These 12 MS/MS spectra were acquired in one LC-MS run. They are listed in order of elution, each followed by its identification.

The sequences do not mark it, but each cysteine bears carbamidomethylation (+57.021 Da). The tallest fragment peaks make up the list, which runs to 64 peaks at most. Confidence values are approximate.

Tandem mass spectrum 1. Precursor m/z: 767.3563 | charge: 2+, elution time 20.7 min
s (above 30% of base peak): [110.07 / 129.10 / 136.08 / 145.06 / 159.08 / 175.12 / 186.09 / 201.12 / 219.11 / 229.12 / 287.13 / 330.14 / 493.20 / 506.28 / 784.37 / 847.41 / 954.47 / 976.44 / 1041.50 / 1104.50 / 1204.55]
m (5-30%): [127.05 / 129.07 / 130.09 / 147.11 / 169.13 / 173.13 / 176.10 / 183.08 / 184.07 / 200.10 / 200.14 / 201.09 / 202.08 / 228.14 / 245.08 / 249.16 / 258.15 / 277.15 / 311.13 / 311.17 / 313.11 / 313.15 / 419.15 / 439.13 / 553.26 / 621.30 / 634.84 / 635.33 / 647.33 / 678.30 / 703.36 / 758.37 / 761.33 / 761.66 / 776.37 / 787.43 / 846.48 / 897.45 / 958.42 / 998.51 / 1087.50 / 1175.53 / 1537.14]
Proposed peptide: [Carbamyl]-TGQYSGIYDCAKK
Certainty: near certain
Explained peaks:
m/z 129.10: y1-H2O+
m/z 130.09: y1-NH3+
m/z 136.08: Y immonium
m/z 145.06: b1+
m/z 147.11: y1+
m/z 184.07: b2-H2O+
m/z 202.08: b2+
m/z 258.15: internal SGI
m/z 313.11: b3-NH3+
m/z 330.14: b3+
m/z 439.13: internal YDC
m/z 493.20: b4+
m/z 506.28: y4+
m/z 621.30: y5+
m/z 784.37: y6+
m/z 897.45: y7+
m/z 954.47: y8+
m/z 1041.50: y9+

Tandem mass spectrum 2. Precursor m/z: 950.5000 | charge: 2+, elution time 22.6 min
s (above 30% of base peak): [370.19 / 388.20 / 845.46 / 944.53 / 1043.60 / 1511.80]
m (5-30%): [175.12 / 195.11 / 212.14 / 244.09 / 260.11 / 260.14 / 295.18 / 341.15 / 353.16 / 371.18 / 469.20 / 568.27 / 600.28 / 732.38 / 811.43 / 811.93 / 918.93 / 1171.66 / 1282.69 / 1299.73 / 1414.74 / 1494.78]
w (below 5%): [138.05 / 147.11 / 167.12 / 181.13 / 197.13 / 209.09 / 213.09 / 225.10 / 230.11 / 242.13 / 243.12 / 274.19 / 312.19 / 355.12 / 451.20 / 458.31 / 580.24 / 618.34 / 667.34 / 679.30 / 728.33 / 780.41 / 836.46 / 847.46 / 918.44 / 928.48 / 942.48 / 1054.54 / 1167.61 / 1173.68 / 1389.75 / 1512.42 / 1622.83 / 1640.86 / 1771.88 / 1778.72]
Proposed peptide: KMQPDQQVVINCAIVR with an M+1 precursor
Certainty: very likely
Explained peaks:
m/z 175.12: y1+
m/z 213.09: internal PD
m/z 242.13: b2-H2O+
m/z 243.12: b2-NH3+
m/z 244.09: internal DQ
m/z 260.11: internal MQ
m/z 260.14: b2+
m/z 274.19: y2+
m/z 341.15: internal QPD
m/z 370.19: b3-H2O+
m/z 388.20: b3+
m/z 458.31: y4+
m/z 469.20: internal QPDQ
m/z 568.27: internal PDQQV
m/z 600.28: b5+
m/z 618.34: y5+
m/z 667.34: internal PDQQVV
m/z 732.38: y6+
m/z 811.43: y14-H2O++
m/z 811.93: y14-NH3++
m/z 845.46: y7+
m/z 944.53: y8+
m/z 1043.60: y9+
m/z 1054.54: b9+
m/z 1167.61: b10+
m/z 1171.66: y10+
m/z 1282.69: y11-NH3+
m/z 1299.73: y11+
m/z 1414.74: y12+
m/z 1494.78: y13-NH3+
m/z 1511.80: y13+
m/z 1622.83: y14-NH3+

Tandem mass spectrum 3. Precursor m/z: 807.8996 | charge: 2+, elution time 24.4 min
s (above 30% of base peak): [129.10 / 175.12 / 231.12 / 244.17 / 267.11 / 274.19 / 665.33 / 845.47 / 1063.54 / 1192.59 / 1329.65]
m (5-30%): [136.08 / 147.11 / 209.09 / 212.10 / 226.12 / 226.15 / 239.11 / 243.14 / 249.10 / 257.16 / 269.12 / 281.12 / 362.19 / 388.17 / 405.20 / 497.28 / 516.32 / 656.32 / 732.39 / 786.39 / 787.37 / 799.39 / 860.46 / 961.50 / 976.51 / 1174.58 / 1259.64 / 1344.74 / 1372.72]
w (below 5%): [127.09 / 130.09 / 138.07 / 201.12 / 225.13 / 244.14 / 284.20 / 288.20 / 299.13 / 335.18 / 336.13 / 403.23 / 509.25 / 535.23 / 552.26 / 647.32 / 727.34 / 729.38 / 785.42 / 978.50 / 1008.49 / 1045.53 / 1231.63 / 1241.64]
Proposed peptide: [Carbamyl]-NKHESMISELEVR
Certainty: near certain
Explained peaks:
m/z 175.12: y1+
m/z 201.12: internal IS
m/z 239.11: internal HE-CO
m/z 249.10: internal HE-H2O
m/z 257.16: y2-NH3+
m/z 267.11: internal HE
m/z 269.12: b2-NH3+
m/z 274.19: y2+
m/z 403.23: y3+
m/z 405.20: b3-H2O+
m/z 516.32: y4+
m/z 535.23: b4-NH3+
m/z 552.26: b4+
m/z 656.32: y11-H2O++
m/z 665.33: y11++
m/z 729.38: y12++
m/z 732.39: y6+
m/z 845.47: y7+
m/z 976.51: y8+
m/z 1045.53: y9-H2O+
m/z 1063.54: y9+
m/z 1174.58: y10-H2O+
m/z 1192.59: y10+
m/z 1329.65: y11+

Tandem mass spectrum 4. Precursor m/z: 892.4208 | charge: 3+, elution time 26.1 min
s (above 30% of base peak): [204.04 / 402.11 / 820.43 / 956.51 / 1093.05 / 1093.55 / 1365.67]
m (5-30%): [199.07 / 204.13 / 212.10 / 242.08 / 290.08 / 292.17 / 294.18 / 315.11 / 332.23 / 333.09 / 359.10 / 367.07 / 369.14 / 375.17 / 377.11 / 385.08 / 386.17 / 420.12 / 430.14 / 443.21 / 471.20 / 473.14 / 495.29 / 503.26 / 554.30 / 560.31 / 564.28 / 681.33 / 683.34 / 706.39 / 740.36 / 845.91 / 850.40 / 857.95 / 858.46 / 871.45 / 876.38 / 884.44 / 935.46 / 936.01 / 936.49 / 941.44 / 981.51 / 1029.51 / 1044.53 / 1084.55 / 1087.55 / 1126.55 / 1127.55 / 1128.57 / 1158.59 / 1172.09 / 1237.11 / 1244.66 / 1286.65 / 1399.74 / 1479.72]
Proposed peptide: [Carbamyl]-CESAPGCGVWQRPVIDNPNYKGK
Certainty: near certain
Explained peaks:
m/z 204.04: b1+
m/z 204.13: y2+
m/z 212.10: internal NP
m/z 292.17: internal YK
m/z 315.11: internal PGC
m/z 332.23: y3+
m/z 333.09: b2+
m/z 375.17: internal PNY
m/z 402.11: b3-H2O+
m/z 420.12: b3+
m/z 471.20: internal PGCGV
m/z 473.14: b4-H2O+
m/z 495.29: y4+
m/z 503.26: internal PNYK
m/z 706.39: y6+
m/z 820.43: y7+
m/z 857.95: y14++
m/z 858.46: y14++ M+1
m/z 935.46: y8+
m/z 936.01: y16++
m/z 1044.53: y18++
m/z 1093.05: y19++
m/z 1093.55: y19++ M+1
m/z 1128.57: y20++
m/z 1172.09: y21++
m/z 1244.66: y11+

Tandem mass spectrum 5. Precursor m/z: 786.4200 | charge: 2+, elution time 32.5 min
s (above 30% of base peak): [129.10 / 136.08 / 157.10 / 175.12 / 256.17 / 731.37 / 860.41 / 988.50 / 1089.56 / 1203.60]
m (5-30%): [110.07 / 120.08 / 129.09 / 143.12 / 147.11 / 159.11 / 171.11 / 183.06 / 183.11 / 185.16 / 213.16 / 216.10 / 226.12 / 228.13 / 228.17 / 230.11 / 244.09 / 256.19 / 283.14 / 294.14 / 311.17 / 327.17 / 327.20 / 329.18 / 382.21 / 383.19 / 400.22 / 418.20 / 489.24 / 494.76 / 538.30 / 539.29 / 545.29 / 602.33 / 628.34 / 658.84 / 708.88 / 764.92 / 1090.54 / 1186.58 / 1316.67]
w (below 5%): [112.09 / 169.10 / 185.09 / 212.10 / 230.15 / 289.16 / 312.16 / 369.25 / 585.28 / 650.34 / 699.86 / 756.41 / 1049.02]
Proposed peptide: [Carbamyl]-LVLNTKEELANER
Certainty: near certain
Explained peaks:
m/z 112.09: R-NH3 immonium
m/z 129.10: a1+
m/z 157.10: b1+
m/z 175.12: y1+
m/z 185.16: internal VL-CO
m/z 213.16: internal VL
m/z 216.10: internal NT
m/z 228.13: internal LN
m/z 228.17: a2+
m/z 230.15: internal TK
m/z 244.09: internal NE
m/z 256.17: b2+
m/z 311.17: internal LNT-H2O
m/z 327.20: internal VLN
m/z 329.18: internal LNT
m/z 369.25: b3+
m/z 418.20: y3+
m/z 489.24: y4+
m/z 494.76: y8++
m/z 602.33: y5+
m/z 650.34: y11-NH3++
m/z 658.84: y11++
m/z 699.86: y12-NH3++
m/z 731.37: y6+
m/z 860.41: y7+
m/z 988.50: y8+
m/z 1089.56: y9+
m/z 1186.58: y10-NH3+
m/z 1203.60: y10+

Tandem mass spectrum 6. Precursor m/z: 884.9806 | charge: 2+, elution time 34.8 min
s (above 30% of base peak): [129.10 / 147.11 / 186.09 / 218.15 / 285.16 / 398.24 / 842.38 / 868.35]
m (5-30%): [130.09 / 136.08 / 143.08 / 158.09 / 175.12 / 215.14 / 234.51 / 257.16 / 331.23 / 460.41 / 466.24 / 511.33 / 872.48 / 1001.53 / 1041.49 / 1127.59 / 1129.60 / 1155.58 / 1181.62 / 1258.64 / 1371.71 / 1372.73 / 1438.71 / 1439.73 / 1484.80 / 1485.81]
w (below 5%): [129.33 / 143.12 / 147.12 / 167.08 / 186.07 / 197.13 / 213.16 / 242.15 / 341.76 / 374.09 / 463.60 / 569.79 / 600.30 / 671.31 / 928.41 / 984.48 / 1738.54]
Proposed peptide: [Carbamyl]-AAVLLEQERQQEIAK
Certainty: near certain
Explained peaks:
m/z 129.10: y1-H2O+
m/z 130.09: y1-NH3+
m/z 147.11: y1+
m/z 158.09: a2+
m/z 186.09: b2+
m/z 213.16: internal VL
m/z 218.15: y2+
m/z 257.16: a3+
m/z 285.16: b3+
m/z 331.23: y3+
m/z 398.24: b4+
m/z 511.33: b5+
m/z 872.48: y7+
m/z 1001.53: y8+
m/z 1129.60: y9+
m/z 1181.62: b10+
m/z 1258.64: y10+
m/z 1371.71: y11+
m/z 1438.71: b12+
m/z 1439.73: b12+ M+1
m/z 1484.80: y12+

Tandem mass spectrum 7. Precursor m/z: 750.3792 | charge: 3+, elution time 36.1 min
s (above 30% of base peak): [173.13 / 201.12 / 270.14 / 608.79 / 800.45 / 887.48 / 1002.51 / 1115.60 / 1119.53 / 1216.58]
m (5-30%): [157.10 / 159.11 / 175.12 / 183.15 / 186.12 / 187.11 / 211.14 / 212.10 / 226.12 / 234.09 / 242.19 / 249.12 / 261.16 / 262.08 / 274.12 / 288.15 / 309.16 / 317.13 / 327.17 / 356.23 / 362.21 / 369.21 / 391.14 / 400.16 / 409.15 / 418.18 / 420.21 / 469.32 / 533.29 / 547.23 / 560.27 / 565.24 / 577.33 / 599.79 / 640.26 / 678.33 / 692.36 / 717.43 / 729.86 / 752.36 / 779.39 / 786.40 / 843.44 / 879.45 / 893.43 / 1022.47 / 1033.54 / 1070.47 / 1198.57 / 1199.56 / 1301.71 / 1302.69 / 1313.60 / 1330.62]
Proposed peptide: [Carbamyl]-LCTFILKNPPENSDSGTGKK
Certainty: near certain
Explained peaks:
m/z 157.10: b1+
m/z 309.16: internal NPP
m/z 317.13: b2+
m/z 356.23: internal LKN
m/z 362.21: internal TFI
m/z 391.14: internal CTF-H2O
m/z 400.16: b3-H2O+
m/z 409.15: internal CTF
m/z 418.18: b3+
m/z 469.32: internal ILKN
m/z 547.23: b4-H2O+
m/z 560.27: y11++
m/z 565.24: b4+
m/z 577.33: y6+
m/z 599.79: y12-H2O++
m/z 608.79: y12++
m/z 640.26: internal PPENSD
m/z 678.33: b5+
m/z 692.36: y7+
m/z 729.86: y14++
m/z 779.39: y8+
m/z 786.40: y15++
m/z 893.43: y9+
m/z 1022.47: y10+
m/z 1033.54: b8+
m/z 1119.53: y11+
m/z 1198.57: y12-H2O+
m/z 1199.56: y12-NH3+
m/z 1216.58: y12+
m/z 1313.60: y13-NH3+
m/z 1330.62: y13+

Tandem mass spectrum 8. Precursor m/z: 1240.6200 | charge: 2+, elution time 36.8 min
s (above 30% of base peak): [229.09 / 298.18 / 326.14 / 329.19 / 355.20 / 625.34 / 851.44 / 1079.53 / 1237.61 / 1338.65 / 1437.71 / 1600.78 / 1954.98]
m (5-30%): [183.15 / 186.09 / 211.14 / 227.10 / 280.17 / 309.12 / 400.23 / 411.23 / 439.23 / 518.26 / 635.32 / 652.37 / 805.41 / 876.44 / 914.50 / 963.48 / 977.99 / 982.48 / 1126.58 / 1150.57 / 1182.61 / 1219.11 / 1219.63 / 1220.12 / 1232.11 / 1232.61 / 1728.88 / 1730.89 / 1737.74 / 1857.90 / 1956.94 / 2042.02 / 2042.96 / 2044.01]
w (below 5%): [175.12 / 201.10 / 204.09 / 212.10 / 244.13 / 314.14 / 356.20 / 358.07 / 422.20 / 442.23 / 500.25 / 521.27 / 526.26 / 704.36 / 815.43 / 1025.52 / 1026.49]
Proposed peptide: [Carbamyl]-GQPLSPEKYVTSAPMPEPQAPGR
Certainty: near certain
Explained peaks:
m/z 175.12: y1+
m/z 183.15: internal PL-CO
m/z 201.10: a2+
m/z 211.14: internal PL
m/z 227.10: internal PE
m/z 229.09: b2+
m/z 280.17: internal PLS-H2O
m/z 298.18: internal PLS
m/z 309.12: b3-NH3+
m/z 314.14: internal SPE
m/z 326.14: b3+
m/z 329.19: y3+
m/z 355.20: internal PEK
m/z 400.23: y4+
m/z 411.23: a4+
m/z 422.20: b4-NH3+
m/z 439.23: b4+
m/z 518.26: internal PEKY
m/z 526.26: b5+
m/z 625.34: y6+
m/z 652.37: internal PLSPEK
m/z 851.44: y8+
m/z 977.99: y18++
m/z 982.48: y9+
m/z 1025.52: b9-H2O+
m/z 1026.49: b9-NH3+
m/z 1079.53: y10+
m/z 1126.58: y21++
m/z 1150.57: y11+
m/z 1232.11: parent-NH3++
m/z 1232.61: parent-NH3++ M+1
m/z 1237.61: y12+
m/z 1338.65: y13+
m/z 1437.71: y14+
m/z 1600.78: y15+
m/z 1728.88: y16+
m/z 1857.90: y17+
m/z 1954.98: y18+
m/z 2042.02: y19+

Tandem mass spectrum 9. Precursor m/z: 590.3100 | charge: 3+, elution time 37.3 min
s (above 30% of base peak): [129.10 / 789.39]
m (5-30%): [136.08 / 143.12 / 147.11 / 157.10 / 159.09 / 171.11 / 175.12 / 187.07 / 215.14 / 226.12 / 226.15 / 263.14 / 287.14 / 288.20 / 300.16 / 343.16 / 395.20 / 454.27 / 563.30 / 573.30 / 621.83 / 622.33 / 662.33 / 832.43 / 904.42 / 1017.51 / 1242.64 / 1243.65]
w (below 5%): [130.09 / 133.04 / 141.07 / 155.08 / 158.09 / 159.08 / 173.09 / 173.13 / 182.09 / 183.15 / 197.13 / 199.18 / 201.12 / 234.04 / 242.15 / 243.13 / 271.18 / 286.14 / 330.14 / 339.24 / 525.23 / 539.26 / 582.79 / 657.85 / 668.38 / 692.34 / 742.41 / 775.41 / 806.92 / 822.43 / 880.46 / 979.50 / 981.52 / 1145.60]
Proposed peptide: [Carbamyl]-IEGLAPKLDPEEMKR
Certainty: very likely
Explained peaks:
m/z 129.10: a1+
m/z 143.12: internal GL-CO
m/z 157.10: b1+
m/z 158.09: y1-NH3+
m/z 159.08: internal EG-CO
m/z 171.11: internal GL
m/z 175.12: y1+
m/z 187.07: internal EG
m/z 226.15: internal PK
m/z 242.15: internal GLA
m/z 286.14: b2+
m/z 300.16: internal EGL
m/z 339.24: internal PKL
m/z 343.16: b3+
m/z 395.20: y6++
m/z 454.27: internal PKLD
m/z 563.30: y4+
m/z 573.30: y9++
m/z 621.83: y10++
m/z 622.33: y10++ M+1
m/z 692.34: y5+
m/z 742.41: y13++
m/z 789.39: y6+
m/z 806.92: y14++
m/z 904.42: y7+
m/z 1017.51: y8+
m/z 1145.60: y9+
m/z 1242.64: y10+
m/z 1243.65: y10+ M+1

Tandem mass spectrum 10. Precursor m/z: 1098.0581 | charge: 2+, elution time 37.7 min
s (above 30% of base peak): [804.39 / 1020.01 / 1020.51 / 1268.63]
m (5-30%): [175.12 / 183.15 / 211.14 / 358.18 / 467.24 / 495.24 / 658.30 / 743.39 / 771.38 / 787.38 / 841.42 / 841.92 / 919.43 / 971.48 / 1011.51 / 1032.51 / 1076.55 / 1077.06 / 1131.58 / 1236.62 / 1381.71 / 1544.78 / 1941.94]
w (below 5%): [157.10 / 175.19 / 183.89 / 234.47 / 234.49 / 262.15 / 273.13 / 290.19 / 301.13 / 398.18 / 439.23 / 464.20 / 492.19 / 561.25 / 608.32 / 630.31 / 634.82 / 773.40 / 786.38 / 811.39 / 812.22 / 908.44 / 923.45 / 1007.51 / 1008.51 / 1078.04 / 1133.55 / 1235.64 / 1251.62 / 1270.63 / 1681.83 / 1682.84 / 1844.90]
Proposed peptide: [Carbamyl]-IPPYHYIHVLDQNSNVSR
Certainty: near certain
Explained peaks:
m/z 157.10: b1+
m/z 175.12: y1+
m/z 262.15: y2+
m/z 273.13: internal YH-CO
m/z 301.13: internal YH
m/z 358.18: internal PPY
m/z 398.18: internal PYH
m/z 495.24: internal PPYH
m/z 561.25: internal PYHY
m/z 634.82: y11++
m/z 658.30: internal PPYHY
m/z 771.38: internal PPYHYI
m/z 786.38: y7-H2O+
m/z 804.39: y7+
m/z 841.42: y14++
m/z 841.92: y14++ M+1
m/z 919.43: y8+
m/z 971.48: y16++
m/z 1011.51: y17-NH3++
m/z 1020.01: y17++
m/z 1020.51: y17++ M+1
m/z 1032.51: y9+
m/z 1131.58: y10+
m/z 1251.62: y11-NH3+
m/z 1268.63: y11+
m/z 1381.71: y12+
m/z 1544.78: y13+
m/z 1681.83: y14+
m/z 1682.84: y14+ M+1
m/z 1844.90: y15+
m/z 1941.94: y16+

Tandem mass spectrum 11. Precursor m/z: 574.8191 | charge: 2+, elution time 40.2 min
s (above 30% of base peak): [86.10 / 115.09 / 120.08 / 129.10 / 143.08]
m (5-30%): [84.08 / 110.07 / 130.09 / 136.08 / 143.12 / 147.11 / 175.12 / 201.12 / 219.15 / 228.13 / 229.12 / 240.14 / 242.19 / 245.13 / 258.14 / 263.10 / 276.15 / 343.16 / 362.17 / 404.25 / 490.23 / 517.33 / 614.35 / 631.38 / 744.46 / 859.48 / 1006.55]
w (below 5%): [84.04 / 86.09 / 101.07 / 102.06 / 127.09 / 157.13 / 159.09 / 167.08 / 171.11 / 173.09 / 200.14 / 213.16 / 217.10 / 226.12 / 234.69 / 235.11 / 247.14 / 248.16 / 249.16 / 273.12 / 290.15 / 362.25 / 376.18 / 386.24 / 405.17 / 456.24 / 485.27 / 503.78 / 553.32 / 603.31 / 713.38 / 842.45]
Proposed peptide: [Carbamyl]-VFDINLKEK
Certainty: near certain
Explained peaks:
m/z 84.04: E-H2O immonium
m/z 84.08: K-NH3 immonium
m/z 86.10: L/I immonium
m/z 102.06: E immonium
m/z 115.09: a1+
m/z 120.08: F immonium
m/z 129.10: y1-H2O+
m/z 130.09: y1-NH3+
m/z 143.08: b1+
m/z 147.11: y1+
m/z 200.14: internal IN-CO
m/z 201.12: internal DI-CO
m/z 228.13: internal IN
m/z 229.12: internal DI
m/z 235.11: internal FD-CO
m/z 242.19: internal LK
m/z 258.14: y2-H2O+
m/z 263.10: internal FD
m/z 276.15: y2+
m/z 290.15: b2+
m/z 343.16: internal DIN
m/z 386.24: y3-H2O+
m/z 404.25: y3+
m/z 405.17: b3+
m/z 456.24: internal DINL
m/z 485.27: internal NLKE
m/z 490.23: internal FDIN
m/z 503.78: y8++
m/z 517.33: y4+
m/z 614.35: y5-NH3+
m/z 631.38: y5+
m/z 744.46: y6+
m/z 842.45: y7-NH3+
m/z 859.48: y7+
m/z 1006.55: y8+

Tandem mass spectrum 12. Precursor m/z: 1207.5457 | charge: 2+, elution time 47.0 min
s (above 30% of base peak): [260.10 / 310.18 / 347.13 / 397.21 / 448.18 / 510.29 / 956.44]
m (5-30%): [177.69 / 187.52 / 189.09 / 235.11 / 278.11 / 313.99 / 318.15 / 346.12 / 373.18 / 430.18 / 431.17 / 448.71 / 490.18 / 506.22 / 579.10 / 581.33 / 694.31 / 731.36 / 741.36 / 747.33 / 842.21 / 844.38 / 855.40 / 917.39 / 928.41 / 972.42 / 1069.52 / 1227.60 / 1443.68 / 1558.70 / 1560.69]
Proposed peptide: [Carbamyl]-SFSTFDKDTDSAITNCALSYK
Certainty: near certain
Explained peaks:
m/z 189.09: internal ST
m/z 235.11: internal FS
m/z 260.10: b2-H2O+
m/z 278.11: b2+
m/z 310.18: y2+
m/z 346.12: internal NCA
m/z 347.13: b3-H2O+
m/z 397.21: y3+
m/z 448.18: b4-H2O+
m/z 510.29: y4+
m/z 581.33: y5+
m/z 741.36: y6+
m/z 855.40: y7+
m/z 956.44: y8+
m/z 1227.60: y11+
m/z 1443.68: y13+
m/z 1558.70: y14+

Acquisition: Source organism: Homo sapiens. Sample details: material: lung tissue; clinical group: lung squamous cell carcinoma tumor; method: label-free LC-MS/MS, Q Exactive, basic reversed-phase fractionation; fraction: bRPLC fraction 07. Protease used: trypsin. Ion dissociation was performed by HCD.